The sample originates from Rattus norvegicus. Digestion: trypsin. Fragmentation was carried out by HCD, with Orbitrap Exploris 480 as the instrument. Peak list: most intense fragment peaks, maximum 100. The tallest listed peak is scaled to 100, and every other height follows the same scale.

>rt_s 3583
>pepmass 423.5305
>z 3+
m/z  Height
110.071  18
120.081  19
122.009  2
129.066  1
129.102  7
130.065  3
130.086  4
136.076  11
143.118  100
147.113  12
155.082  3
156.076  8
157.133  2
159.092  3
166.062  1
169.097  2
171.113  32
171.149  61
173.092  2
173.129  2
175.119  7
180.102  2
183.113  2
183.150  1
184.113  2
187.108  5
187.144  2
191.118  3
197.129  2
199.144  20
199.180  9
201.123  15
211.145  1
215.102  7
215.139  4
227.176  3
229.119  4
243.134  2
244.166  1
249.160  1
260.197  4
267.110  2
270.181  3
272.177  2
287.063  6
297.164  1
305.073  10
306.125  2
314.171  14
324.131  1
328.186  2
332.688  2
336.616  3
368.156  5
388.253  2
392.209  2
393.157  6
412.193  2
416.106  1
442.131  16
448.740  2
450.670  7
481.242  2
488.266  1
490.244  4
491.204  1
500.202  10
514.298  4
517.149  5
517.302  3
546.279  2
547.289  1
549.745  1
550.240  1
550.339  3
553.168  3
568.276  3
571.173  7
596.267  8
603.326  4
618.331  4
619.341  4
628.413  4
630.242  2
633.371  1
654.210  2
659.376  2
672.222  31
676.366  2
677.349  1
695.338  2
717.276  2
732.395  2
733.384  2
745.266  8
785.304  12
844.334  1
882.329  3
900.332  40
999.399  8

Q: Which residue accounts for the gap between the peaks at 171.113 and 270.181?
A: A residue mass of 99.068, that of valine (V), matches the observed gap of 99.068.

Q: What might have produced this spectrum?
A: AVVVDITEHC[Methylthio]H (confidence 99%)

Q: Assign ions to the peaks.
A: imm(H) (110.071) | a2 (143.118) | y1 (156.076) | b2 (171.113) | int(VV-CO) (171.149) | int(VD-CO) (187.108) | int(IT-CO) (187.144) | int(IT-H2O) (197.129) | int(VV) (199.144) | int(DI-CO) (201.123) | int(VD) (215.102) | int(IT) (215.139) | int(DI) (229.119) | int(EH) (267.110) | b3 (270.181) | y2-H2O (287.063) | y2 (305.073) | int(VVD) (314.171) | int(VDI) (328.186) | y5^2 (336.616) | int(TEH) (368.156) | y6^2 (393.157) | int(EHC[Methylthio]) (416.106) | y3 (442.131) | y7^2 (450.670) | int(ITEH) (481.242) | y8-H2O^2 (491.204) | y8^2 (500.202) | int(TEHC[Methylthio]) (517.149) | y4-H2O (553.168) | y4 (571.173) | y5-H2O (654.210) | y5 (672.222) | y6 (785.304) | y7-H2O (882.329) | y7 (900.332) | y8 (999.399)